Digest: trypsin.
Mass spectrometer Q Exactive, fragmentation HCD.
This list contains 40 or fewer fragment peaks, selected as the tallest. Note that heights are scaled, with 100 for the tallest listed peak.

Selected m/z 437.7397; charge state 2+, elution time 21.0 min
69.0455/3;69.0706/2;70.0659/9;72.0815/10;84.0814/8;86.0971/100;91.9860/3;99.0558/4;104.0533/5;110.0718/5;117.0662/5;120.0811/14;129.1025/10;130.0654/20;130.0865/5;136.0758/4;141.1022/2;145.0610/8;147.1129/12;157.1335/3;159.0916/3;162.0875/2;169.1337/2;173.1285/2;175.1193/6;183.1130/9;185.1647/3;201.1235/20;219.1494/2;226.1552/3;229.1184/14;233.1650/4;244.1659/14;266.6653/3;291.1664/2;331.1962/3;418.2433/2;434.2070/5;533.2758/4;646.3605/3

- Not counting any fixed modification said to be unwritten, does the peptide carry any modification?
  No, none.

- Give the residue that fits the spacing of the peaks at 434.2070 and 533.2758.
  Difference 99.0688, in line with valine (V) (residue mass 99.0684).

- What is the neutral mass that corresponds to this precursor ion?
  873.465 Da, found by subtracting 1.00728 from the m/z and multiplying the difference by 2.

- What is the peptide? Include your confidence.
  LDLVCSPK (prob. 99%)

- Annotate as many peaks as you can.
  imm(L/I) at 86.0971 | a2 at 201.1235 | b2 at 229.1184 | y2 at 244.1659 | y1 at 147.1129 | y1-H2O at 129.1025 | imm(V) at 72.0815 | imm(P) at 70.0659 | imm(K-NH3) at 84.0814 | y1-NH3 at 130.0865 | y4 at 434.2070 | y5 at 533.2758 | y2-H2O at 226.1552 | y6 at 646.3605 | y3 at 331.1962